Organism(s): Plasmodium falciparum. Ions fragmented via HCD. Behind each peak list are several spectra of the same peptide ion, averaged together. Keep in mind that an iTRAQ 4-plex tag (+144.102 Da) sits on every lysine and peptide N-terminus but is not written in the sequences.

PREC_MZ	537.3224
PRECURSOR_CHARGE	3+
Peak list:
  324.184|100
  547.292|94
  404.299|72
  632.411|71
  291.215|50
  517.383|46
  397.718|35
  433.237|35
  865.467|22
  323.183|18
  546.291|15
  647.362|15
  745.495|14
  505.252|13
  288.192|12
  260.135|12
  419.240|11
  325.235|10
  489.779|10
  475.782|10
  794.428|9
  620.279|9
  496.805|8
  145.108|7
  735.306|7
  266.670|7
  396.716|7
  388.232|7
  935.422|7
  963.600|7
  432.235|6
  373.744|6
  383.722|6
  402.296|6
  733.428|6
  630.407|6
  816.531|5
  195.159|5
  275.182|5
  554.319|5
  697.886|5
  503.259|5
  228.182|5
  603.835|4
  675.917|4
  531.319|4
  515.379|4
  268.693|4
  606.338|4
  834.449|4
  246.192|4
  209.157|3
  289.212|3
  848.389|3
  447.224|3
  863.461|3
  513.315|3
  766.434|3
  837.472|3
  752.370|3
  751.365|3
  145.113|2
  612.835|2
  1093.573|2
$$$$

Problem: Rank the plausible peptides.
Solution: DKDFAIDIIK
Posterior probability: 0.99

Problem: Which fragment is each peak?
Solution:
- 145.108: tag ion
- 260.135: b1
- 266.670: b2(2+)
- 291.215: y1
- 324.184: b3(2+)
- 388.232: int KD
- 397.718: b4(2+)
- 404.299: y2
- 433.237: b5(2+)
- 447.224: int DFAI
- 489.779: b6(2+)
- 517.383: y3
- 531.319: precursor-H2O(3+)
- 547.292: b7(2+)
- 603.835: b8(2+)
- 606.338: int KDFA
- 632.411: y4
- 647.362: b3
- 675.917: y9(2+)
- 745.495: y5
- 766.434: a4
- 794.428: b4
- 816.531: y6
- 837.472: a5
- 865.467: b5
- 963.600: y7
- 1093.573: b7